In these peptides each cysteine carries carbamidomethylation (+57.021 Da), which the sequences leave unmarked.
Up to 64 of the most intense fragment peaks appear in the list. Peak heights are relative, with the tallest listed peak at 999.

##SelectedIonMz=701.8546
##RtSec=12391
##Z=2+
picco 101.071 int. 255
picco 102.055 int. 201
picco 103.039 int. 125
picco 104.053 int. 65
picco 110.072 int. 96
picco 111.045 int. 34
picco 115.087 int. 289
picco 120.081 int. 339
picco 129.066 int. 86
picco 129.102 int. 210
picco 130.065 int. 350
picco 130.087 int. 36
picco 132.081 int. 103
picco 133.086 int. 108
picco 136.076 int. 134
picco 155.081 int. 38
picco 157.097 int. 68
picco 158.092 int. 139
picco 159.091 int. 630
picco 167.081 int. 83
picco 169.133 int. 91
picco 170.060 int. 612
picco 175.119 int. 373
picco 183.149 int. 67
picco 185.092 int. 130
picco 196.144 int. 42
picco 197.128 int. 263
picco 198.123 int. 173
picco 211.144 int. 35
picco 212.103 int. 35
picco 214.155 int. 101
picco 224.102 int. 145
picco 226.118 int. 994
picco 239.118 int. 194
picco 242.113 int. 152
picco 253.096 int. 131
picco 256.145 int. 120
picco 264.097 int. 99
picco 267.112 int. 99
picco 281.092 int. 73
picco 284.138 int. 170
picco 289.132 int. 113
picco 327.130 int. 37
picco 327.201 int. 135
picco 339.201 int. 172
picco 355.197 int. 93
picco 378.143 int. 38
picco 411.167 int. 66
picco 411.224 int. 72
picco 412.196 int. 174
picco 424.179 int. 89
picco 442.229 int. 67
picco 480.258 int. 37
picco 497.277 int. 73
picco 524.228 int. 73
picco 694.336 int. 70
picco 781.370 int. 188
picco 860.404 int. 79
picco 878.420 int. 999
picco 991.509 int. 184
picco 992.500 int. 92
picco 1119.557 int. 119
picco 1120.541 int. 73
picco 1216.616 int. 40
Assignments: imm Q 101.071 | imm M 104.053 | y1-NH3 158.092 | imm W 159.091 | y1 175.119 | internal PSG-H2O 224.102 | internal PSG 242.113 | a2 256.145 | b2 284.138 | y2-NH3 289.132 | internal PQL 339.201 | internal LPSG 355.197 | b3 412.196 | internal PSGLS 442.229 | y4 524.228 | y6 694.336 | y7 781.370 | y8-H2O 860.404 | y8 878.420 | y9 991.509 | y10 1119.557 | y11 1216.616
Proposed sequence: WPQLPSGLSMMR
How sure: secure
Cleavages seen: 8 of 11; Observed mass: 1401.695 Da; Specificity: one end was not made by the enzyme; Order not fixed by the main ion series: G7-L8, S9-M11

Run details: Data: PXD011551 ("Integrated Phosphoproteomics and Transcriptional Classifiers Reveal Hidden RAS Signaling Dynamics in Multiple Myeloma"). The sample analysed here came from Homo sapiens. Conditions of this sample: health: multiple myeloma; strain: MM.1S; extract: phosphopeptide enrichment (Fe3+-IMAC). Digest: trypsin. Note that the data were acquired on Q Exactive Plus with HCD fragmentation.